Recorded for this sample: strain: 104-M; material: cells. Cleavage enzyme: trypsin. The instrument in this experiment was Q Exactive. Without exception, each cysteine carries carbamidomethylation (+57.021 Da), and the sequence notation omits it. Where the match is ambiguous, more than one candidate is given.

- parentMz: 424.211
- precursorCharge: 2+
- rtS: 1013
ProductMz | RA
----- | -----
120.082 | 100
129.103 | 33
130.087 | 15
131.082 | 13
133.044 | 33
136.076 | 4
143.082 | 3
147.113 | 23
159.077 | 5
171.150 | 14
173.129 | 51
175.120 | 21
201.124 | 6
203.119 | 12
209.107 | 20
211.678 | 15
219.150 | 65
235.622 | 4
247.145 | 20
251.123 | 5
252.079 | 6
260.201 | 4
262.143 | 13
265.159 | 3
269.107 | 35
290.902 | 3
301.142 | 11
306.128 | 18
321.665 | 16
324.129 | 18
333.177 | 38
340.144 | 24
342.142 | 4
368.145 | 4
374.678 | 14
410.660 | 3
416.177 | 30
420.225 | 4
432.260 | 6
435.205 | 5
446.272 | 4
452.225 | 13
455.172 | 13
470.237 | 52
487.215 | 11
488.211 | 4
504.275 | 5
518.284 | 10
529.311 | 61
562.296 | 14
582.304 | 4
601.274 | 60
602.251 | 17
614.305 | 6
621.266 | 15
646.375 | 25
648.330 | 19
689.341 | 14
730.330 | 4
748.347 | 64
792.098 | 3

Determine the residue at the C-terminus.
K, lysine.

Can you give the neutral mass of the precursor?
846.407 Da, found by subtracting 1.00728 from the m/z and multiplying the difference by 2.

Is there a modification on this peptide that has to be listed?
Modifications to report: none.

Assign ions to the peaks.
147.11 y(1), 262.14 y(2), 333.18 y(3), 470.24 y(4), 235.62 y(4)^2, 601.27 y(5), 301.14 y(5)^2, 748.35 y(6), 374.68 y(6)^2, 247.15 b(2), 129.10 y(1)-H2O, 130.09 y(1)-NH3, 452.23 y(4)-H2O, 730.33 y(6)-H2O, 219.15 a(2), 269.11 int MH, 324.13 int HAD, 340.14 int MHA, 416.18 int FMH, 455.17 int MHAD, 487.22 int FMHA, 120.08 imm(F)

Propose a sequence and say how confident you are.
VFMHADK
Posterior probability: 99%